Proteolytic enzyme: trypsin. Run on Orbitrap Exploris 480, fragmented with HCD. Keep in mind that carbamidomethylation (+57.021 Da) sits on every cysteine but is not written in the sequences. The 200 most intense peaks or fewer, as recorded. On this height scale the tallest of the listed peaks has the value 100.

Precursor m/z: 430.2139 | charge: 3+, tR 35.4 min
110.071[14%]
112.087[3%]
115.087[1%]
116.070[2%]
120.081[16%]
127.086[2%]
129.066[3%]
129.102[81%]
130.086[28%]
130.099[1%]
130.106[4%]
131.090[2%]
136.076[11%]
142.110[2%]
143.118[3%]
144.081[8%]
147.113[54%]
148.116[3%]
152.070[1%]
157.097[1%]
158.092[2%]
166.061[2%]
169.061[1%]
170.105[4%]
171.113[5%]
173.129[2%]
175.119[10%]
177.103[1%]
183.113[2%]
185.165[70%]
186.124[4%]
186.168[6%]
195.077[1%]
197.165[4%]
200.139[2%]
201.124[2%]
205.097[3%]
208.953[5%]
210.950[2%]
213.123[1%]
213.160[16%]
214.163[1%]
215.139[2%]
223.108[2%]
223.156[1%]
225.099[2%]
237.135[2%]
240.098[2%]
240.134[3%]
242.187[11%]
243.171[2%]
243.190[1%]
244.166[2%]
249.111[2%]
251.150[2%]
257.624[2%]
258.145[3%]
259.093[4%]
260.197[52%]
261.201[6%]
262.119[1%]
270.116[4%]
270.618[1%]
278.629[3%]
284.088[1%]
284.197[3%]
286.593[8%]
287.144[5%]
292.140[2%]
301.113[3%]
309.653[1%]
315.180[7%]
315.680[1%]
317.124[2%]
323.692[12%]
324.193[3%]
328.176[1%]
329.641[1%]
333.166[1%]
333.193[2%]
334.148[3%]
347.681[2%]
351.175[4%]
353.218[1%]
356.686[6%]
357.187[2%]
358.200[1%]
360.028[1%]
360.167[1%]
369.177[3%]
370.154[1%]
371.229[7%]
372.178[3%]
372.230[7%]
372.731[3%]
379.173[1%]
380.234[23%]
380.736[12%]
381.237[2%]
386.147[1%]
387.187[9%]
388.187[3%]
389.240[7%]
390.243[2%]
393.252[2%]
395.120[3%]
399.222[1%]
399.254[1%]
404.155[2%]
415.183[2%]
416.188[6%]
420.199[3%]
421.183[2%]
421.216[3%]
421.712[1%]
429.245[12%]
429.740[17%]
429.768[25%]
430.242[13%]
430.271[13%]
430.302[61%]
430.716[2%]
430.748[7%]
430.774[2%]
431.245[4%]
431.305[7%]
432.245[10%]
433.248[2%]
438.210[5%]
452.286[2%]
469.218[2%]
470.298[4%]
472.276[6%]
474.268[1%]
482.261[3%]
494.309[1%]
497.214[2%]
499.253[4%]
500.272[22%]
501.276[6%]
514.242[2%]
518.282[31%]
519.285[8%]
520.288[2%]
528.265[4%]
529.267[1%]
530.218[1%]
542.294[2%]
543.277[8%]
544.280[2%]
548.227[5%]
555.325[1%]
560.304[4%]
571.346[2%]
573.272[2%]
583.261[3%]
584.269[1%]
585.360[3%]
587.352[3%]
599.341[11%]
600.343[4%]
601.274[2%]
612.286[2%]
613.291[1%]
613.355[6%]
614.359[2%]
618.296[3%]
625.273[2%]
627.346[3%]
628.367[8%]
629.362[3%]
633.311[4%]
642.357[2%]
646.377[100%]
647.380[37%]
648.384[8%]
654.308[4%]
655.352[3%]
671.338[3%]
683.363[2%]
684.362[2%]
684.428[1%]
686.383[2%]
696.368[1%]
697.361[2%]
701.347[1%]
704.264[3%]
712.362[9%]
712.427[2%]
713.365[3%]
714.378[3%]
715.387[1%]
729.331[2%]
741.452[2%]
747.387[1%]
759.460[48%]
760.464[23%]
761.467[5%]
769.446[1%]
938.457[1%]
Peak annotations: 147.113 y1 +K | 260.197 y2 +L | 432.245 y4 +GD | 560.304 y5 +Q | 938.457 y8 +SYQ | 351.175 b3 +NVH | 438.210 b4 +S | 601.274 b5 +Y | 729.331 b6 +Q | 129.102 y1-H2O | 130.086 y1-NH3 | 242.187 y2-H2O | 243.171 y2-NH3 | 358.200 y3-NH3 | 542.294 y5-H2O | 543.277 y5-NH3 | 671.338 y6-NH3 | 333.166 b3-H2O | 334.148 b3-NH3 | 420.199 b4-H2O | 421.183 b4-NH3 | 583.261 b5-H2O | 186.124 a2 | 301.113 internal QGD | 110.071 imm(H) | 136.076 imm(Y) | 130.106 y1-H2O M+1 | 131.090 y1-NH3 M+1 | 148.116 y1 M+1 | 243.190 y2-H2O M+1 | 261.201 y2 M+1 | 433.248 y4 M+1 | 544.280 y5-NH3 M+1 | 584.269 b5-H2O M+1
Shortlist:
* NVHSYQQGDLK [0.99]
Mods: none
Calculated mass: 1287.6208 Da
Mass error: -0.7 ppm
Explained intensity: 25%
Precursor neutral mass: 1287.620 Da
Likely co-fragmented peptide: VLKEEIK (2+, m/z 429.77): 213.160 b2 | 389.240 y3 | 470.298 b4 | 518.282 y4 | 599.341 b5 | 646.377 y5 | 712.427 b6 | 759.460 y6